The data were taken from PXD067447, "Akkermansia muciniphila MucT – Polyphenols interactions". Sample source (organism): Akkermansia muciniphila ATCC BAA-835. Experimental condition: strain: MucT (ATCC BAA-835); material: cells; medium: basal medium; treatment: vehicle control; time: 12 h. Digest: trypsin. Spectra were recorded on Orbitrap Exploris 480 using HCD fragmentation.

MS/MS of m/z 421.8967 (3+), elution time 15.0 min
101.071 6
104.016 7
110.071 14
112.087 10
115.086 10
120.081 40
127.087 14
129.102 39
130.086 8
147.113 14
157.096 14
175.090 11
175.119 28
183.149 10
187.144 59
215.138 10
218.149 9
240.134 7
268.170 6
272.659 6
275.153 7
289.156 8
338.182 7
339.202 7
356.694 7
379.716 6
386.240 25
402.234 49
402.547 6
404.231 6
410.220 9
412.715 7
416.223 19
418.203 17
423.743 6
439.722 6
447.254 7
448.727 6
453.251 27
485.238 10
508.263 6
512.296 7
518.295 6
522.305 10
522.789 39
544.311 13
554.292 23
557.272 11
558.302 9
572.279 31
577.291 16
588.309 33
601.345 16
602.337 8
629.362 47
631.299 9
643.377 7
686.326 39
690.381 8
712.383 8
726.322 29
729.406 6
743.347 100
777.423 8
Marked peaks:
175.119  y1 +R
418.203  y4 +EGG
379.716  y7(2+) +AIR
453.251  y8(2+) +F
577.291  b5
690.381  b6 +I
423.743  b7(2+) +R
522.789  y9-NH3(2+)
588.309  y10-NH3(2+)
508.263  b9-NH3(2+)
175.090  a2
416.223  p-NH3(3+)
112.087  imm R-NH3
120.081  imm F
Top hit: AMRFAIREGGR
Match confidence: 0.99
Next best: none
Modified residues: none | Elemental formula: C53H90N20O14S | Calculated monoisotopic mass: 1262.6666 Da | Precursor mass error: +1.3 ppm | Protein's organism: Akkermansia muciniphila | Precursor neutral mass: 1262.668 Da